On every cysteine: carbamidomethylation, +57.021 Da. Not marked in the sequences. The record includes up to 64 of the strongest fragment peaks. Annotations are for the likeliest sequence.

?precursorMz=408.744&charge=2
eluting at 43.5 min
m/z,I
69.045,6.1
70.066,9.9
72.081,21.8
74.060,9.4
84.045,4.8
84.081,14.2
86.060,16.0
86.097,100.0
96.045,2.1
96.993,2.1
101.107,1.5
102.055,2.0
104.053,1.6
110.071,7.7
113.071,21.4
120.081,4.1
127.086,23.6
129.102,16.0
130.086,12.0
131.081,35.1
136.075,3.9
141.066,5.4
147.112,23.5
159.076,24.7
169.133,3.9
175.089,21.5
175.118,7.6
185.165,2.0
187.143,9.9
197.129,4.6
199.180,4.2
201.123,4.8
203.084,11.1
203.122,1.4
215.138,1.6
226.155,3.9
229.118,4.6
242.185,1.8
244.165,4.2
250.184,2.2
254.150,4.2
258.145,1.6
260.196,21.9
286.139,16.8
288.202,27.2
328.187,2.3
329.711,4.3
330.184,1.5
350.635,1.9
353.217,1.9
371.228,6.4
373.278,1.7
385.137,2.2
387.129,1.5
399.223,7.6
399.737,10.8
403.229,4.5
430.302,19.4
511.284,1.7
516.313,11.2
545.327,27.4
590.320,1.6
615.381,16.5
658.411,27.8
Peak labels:
- y1 +K, 147.11
- y2 +L, 260.20
- y3 +I, 373.28
- y4 +G, 430.30
- y5 +D, 545.33
- y6 +L, 658.41
- y6++, 329.71
- b2 +GT, 159.08
- y1-H2O, 129.10
- y1-NH3, 130.09
- y2-H2O, 242.19
- y7-H2O++, 371.23
- b2-H2O, 141.07
- b3-H2O, 254.15
- a2, 131.08
- a3, 244.17
- precursor-H2O++, 399.74
- internal TL-CO, 187.14
- internal TL-H2O, 197.13
- internal LD-CO, 201.12
- internal TL, 215.14
- internal LD, 229.12
- internal LDG, 286.14
- internal LDGI, 399.22
- imm(T), 74.06
- imm(K-NH3), 84.08
- imm(L/I), 86.10
- imm(K), 101.11
Candidates:
* GTLDGILK (99%)
Monoisotopic mass: 815.4753 Da | Explained intensity: 62% | Cleavages seen: 6 of 7 | Observed mass: 815.473 Da | Order not fixed by the main ion series: G1-T2

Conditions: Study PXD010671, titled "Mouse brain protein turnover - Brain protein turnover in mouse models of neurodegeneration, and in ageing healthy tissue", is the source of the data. The biological material was derived from Mus musculus. Conditions of this sample: medium: heavy lysine (13C6-lysine) diet. Protein digestion was performed with trypsin. The instrument in this experiment was Q Exactive; ions were fragmented by HCD.